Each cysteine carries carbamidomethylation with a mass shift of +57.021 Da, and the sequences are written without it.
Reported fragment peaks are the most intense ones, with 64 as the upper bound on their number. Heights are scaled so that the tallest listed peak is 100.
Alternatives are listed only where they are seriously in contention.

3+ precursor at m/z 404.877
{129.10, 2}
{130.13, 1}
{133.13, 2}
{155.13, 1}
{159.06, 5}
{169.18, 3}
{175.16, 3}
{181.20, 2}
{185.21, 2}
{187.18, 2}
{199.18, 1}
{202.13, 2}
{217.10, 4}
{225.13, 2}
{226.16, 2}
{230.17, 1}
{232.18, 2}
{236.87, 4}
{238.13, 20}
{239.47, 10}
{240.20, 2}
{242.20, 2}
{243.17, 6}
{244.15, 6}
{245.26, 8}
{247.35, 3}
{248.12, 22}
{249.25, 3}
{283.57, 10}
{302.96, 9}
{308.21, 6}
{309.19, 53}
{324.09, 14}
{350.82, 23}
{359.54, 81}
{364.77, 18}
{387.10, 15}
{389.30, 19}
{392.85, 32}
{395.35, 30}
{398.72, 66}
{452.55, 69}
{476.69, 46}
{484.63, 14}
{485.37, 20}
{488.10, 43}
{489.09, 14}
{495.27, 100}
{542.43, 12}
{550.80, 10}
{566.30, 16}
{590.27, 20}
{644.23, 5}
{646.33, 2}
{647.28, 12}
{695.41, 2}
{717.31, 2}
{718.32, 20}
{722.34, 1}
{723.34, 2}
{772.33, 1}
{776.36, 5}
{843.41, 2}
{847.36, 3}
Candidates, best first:
- K[Label:2H(4)]QPCEAWAGR[Label:13C(6)] (99%)
Elemental formula: C45[13C]6H75[2H]4N17O15S
Intensity explained: 66%
Bond coverage: 5 of 9
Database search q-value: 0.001
Protein match: Interferon-induced GTP-binding protein Mx2 (MX2, P20592)
Location: 161-170
Protein's organism: Homo sapiens
Observed mass: 1211.609 Da
Residues the ladder does not order: K1-Q2, P3-E5, G9-R10
Peak labels:
ion	m/z
immonium W	159.06
y(2)	238.13
b(2)-H2O	243.17
y(4)++	248.12
y(5)++	283.57
y(3)	309.19
b(5)++	324.09
b(6)-H2O++	350.82
b(6)++	359.54
p-H2O+++	398.72
b(7)++	452.55
y(8)++	476.69
b(8)++	488.10
y(4)	495.27
y(5)	566.30
b(5)	647.28
b(6)	718.32

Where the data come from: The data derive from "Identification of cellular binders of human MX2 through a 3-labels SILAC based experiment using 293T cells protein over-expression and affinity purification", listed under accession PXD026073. Sample organism: Homo sapiens. The sample: strain: 293T; material: cell lysate; extract: streptavidin affinity purification. The proteins were cleaved with trypsin. Acquisition instrument: LTQ Orbitrap Velos. Low-resolution MS/MS; allow 0.5 m/z on fragment masses.